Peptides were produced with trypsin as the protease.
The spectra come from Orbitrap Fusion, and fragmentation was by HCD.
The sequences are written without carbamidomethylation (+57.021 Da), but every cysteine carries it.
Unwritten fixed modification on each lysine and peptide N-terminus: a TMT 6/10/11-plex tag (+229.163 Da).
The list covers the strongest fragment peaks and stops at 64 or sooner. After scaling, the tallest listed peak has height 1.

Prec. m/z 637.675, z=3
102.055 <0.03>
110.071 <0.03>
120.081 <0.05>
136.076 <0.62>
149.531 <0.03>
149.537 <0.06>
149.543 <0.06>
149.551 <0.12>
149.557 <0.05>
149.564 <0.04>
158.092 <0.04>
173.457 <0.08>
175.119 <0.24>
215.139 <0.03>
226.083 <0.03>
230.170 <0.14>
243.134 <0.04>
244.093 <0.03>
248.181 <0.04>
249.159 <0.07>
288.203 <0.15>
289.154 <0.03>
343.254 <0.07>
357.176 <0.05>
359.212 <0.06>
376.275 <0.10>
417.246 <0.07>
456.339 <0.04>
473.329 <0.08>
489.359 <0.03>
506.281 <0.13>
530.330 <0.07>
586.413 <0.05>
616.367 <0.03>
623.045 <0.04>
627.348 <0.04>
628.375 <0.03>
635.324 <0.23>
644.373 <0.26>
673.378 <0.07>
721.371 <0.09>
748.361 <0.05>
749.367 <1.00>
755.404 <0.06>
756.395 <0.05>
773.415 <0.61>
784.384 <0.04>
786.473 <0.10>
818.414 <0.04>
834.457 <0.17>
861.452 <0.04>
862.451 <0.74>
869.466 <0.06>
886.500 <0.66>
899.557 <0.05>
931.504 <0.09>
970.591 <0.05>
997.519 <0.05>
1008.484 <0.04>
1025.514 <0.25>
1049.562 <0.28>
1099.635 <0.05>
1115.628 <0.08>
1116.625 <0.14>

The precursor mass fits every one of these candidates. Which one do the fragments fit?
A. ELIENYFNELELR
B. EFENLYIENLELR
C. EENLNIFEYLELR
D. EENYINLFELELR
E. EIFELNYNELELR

B

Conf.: 0.99
Matched peaks: 102.055 (E immonium), 120.081 (F immonium), 136.076 (Y immonium), 158.092 (y1-NH3), 175.119 (y1), 215.139 (internal IE-CO), 226.083 (internal EN-H2O), 230.170 (cleaved tag), 243.134 (internal IE), 244.093 (internal EN), 288.203 (y2), 357.176 (internal ENL), 359.212 (b1), 417.246 (y3), 506.281 (b2), 530.330 (y4), 627.348 (y5-NH3), 635.324 (b3), 644.373 (y5), 721.371 (a4), 749.367 (b4), 755.404 (y6-H2O), 756.395 (y6-NH3), 773.415 (y6), 834.457 (a5), 862.451 (b5), 869.466 (y7-NH3), 886.500 (y7), 997.519 (a6), 1008.484 (b6-NH3), 1025.514 (b6), 1049.562 (y8)
Probable second peptide in the scan: LLCGLLAER/2 at m/z 637.38, with 456.339 (b2), 616.367 (b3), 786.473 (b5), 818.414 (y7), 899.557 (b6), 931.504 (y8), 970.591 (b7), 1099.635 (b8)